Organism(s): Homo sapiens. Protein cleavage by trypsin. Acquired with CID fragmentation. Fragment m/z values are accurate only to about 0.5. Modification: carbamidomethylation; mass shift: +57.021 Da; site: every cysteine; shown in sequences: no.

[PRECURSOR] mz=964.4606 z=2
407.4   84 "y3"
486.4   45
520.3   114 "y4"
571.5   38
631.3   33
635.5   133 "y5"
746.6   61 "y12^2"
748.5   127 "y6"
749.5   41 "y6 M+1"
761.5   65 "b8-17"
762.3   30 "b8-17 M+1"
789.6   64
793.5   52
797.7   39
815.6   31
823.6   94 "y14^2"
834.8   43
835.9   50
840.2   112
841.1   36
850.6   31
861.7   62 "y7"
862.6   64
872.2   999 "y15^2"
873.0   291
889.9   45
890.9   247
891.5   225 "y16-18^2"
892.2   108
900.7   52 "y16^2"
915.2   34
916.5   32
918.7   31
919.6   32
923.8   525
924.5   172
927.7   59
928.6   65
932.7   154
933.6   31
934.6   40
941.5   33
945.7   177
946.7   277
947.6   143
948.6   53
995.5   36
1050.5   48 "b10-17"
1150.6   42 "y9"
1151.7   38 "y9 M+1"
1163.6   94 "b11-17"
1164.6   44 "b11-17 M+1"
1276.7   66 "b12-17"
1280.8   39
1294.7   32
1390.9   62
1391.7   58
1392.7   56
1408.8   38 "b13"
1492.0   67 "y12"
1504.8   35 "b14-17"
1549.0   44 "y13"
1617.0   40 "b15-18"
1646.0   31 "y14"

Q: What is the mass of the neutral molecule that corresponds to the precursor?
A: By the relation M = (m/z − 1.00728) × 2, M is 1926.907 Da.

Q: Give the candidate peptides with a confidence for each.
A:
1. QGPPGPDECEILDIIM(ox)K (confident)

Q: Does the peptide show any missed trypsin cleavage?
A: None present.

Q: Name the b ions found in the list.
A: b13.

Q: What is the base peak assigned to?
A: The ion y15^2 gives the peak at m/z 872.2; it corresponds to the last 15 residues (PPGPDECEILDIIMK), charge 2+.

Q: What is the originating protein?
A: Collagen alpha-1(VI) chain (COL6A1, P12109), residues 586 to 602.